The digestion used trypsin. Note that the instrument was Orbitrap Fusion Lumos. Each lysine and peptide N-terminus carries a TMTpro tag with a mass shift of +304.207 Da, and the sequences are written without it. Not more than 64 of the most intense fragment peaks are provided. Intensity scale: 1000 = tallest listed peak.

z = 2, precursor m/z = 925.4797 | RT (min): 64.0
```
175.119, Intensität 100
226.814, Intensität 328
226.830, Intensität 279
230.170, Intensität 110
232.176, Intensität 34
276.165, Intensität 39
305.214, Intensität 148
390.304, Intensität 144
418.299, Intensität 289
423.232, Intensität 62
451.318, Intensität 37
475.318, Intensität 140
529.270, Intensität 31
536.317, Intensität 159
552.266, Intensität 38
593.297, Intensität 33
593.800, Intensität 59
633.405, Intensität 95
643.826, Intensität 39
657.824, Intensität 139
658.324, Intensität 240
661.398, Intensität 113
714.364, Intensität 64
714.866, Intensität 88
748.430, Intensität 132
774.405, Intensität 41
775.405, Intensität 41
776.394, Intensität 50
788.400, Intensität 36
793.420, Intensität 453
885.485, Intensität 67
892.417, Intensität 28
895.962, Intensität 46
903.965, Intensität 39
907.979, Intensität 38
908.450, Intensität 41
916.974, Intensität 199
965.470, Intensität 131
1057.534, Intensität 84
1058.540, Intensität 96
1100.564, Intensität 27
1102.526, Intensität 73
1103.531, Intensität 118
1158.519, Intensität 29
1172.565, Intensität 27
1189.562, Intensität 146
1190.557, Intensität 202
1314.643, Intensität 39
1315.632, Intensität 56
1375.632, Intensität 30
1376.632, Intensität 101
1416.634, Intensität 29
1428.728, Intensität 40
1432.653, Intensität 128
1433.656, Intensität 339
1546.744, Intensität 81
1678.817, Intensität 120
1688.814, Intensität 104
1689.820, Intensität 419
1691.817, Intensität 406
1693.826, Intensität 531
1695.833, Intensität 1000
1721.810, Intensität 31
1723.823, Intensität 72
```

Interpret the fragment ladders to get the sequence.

The precursor m/z of 925.4797 at charge 2+ translates to a neutral mass of 1848.945 Da.

y ladder from the C-terminus, baseline water + proton = 19.018:
y1 175.119: +156.101 = R
y2 276.165: +101.046 = T
y3 423.232: +147.067 = F
y4 536.317: +113.085 = L/I
y6 793.420: +257.103 = maybe A + W, or E + Q; order not shown
y7 908.450: +115.030 = D
y8 965.470: +57.020 = G
y9 1102.526: +137.056 = H
y10 1189.562: +87.036 = S
y11 1375.632: +186.070 = W
y12 1432.653: +57.021 = G
Remaining mass between the last y ion and MH+: 417.30 = L/I with the terminal +304.21

In the b series, reading runs from the N-terminus and begins at a proton (1.007):
b1 418.299: +417.292 = L/I with the terminal +304.21
b2 475.318: +57.019 = G
b3 661.398: +186.080 = W
b4 748.430: +87.032 = S
b5 885.485: +137.055 = H
b7 1057.534: +172.049 = maybe D + G; order not shown
b9 1314.643: +257.109 = maybe A + W, or E + Q; order not shown

What the steps support is LGWSHGD[257.109]LFTR; they leave the rest open. Any L could be I.

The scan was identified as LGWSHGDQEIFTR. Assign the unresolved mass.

QE weighs 257.101, for the gap of 257.109.
Total: 1848.944 Da calculated, 1848.945 Da from the precursor.

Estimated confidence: almost certain, 99%
Marked peaks: 793.420 (y6+), 418.299 (b1+), 1190.557 (y10+ isotope), 916.974 (prec-NH3++), 536.317 (y4+), 305.214 (cleaved tag), 1189.562 (y10+), 390.304 (a1+), 475.318 (b2+), 657.824 (b9++), 748.430 (b4+), 965.470 (y8+), 1432.653 (y12+), 661.398 (b3+), 175.119 (y1+), 1058.540 (b7+ isotope), 633.405 (a3+), 714.866 (b10++ isotope), 1057.534 (b7+), 1102.526 (y9+), 885.485 (b5+), 714.364 (b10++), 423.232 (y3+), 776.394 (y6-NH3+), 775.405 (y6-H2O+), 908.450 (y7+), 1314.643 (b9+), 276.165 (y2+), 593.297 (b8++), 529.270 (b7++), 1375.632 (y11+)